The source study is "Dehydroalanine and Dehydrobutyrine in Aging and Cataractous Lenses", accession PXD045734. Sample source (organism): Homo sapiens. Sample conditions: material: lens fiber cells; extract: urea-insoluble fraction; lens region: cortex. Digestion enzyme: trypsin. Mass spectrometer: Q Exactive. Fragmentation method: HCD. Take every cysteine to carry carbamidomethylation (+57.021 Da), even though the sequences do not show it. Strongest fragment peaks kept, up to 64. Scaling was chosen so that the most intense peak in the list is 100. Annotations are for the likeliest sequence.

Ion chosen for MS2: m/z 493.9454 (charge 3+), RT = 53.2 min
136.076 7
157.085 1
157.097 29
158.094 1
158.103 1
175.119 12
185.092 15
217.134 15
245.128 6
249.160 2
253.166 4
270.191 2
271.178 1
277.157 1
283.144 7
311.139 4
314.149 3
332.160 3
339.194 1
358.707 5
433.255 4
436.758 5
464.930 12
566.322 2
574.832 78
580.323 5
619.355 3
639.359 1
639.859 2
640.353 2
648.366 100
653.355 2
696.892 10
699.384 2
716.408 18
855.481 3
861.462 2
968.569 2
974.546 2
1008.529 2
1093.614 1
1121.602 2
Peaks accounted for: 175.119 y1 +R | 619.355 y5 | 716.408 y6 +P | 358.707 y6++ | 436.758 y7++ +R | 574.832 y9++ +YL | 648.366 y10++ +F | 696.892 y11++ +P | 464.930 y11+++ | 185.092 b2 +SP | 332.160 b3 +F | 861.462 b7 | 653.355 b11++ | 158.094 y1-NH3 | 270.191 y2-H2O | 271.178 y2-NH3 | 699.384 y6-NH3 | 855.481 y7-NH3 | 968.569 y8-NH3 | 566.322 y9-NH3++ | 639.359 y10-H2O++ | 639.859 y10-NH3++ | 314.149 b3-H2O | 157.097 a2 | 217.134 int(PF-CO) | 245.128 int(PF) | 249.160 int(YL-CO) | 277.157 int(YL) | 283.144 int(FY-CO) | 311.139 int(FY) | 433.255 int(YLR) | 580.323 int(FYLR) | 136.076 imm Y
Rank 1: SPFYLRPPSFLR (near certain)
Calculated monoisotopic mass: 1478.8034 Da
Error: +7.4 ppm
Matched intensity: 96%
Bonds covered: 7 of 11
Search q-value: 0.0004
From protein: Alpha-crystallin B chain (CRYAB, P02511)
Residues: 45-56
Organism: Homo sapiens
Measured neutral mass: 1478.814 Da
Peptide ends: one end was not made by the enzyme
Order not fixed by the main ion series: Y4-L5, P8-L11